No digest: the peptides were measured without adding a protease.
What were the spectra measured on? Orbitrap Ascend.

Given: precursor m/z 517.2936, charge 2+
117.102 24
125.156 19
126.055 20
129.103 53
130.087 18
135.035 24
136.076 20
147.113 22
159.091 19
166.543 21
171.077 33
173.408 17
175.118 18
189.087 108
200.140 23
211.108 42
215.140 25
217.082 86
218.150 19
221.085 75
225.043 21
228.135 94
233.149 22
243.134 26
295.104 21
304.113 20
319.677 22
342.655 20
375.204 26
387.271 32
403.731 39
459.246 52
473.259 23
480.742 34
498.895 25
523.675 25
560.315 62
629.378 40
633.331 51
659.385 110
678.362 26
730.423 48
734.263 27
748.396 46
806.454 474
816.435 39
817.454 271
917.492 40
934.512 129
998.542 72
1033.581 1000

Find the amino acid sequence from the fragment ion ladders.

Taking the precursor at m/z 517.2936 with its charge of 2+, we get a neutral mass of 1032.573 Da.

We read the y series from the C-terminus, starting from water plus a proton (19.018):
y1 147.113: +128.095 = K
y2 218.150: +71.037 = A
y 560.315: +342.165 = a gap that could be R + W
y 659.385: +99.070 = V
y 806.454: +147.069 = F
y 934.512: +128.058 = Q
Step from the last y ion to MH+: 99.07 = V

The b ladder begins at 1.007 (a proton) and is read from the N-terminus:
b2 228.135: +227.128 = a gap that could be A + R, or L/I + N, or Q + V
b3 375.204: +147.069 = F
b 816.435: +441.231 = residues left unassigned
Subtract the last b ion from the whole peptide (MH+, less water): 199.13 = a gap that could be A + K

Putting the steps together: VQFV<342.165>AK. This is not a full sequence.

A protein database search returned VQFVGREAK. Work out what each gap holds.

The gap of 342.165 is GRE, calculated 342.165.
Its calculated mass is 1032.572 Da, and the precursor gives 1032.573.

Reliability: 99%
Matched peaks:
mz,ion
147.113,y1+
218.150,y2+
560.315,y5+
659.385,y6+
806.454,y7+
403.731,y7++
934.512,y8+
228.135,b2+
375.204,b3+
816.435,b7+
129.103,y1-H2O+
130.087,y1-NH3+
917.492,y8-NH3+
459.246,y8-NH3++
211.108,b2-NH3+
200.140,a2+
1033.581,precursor+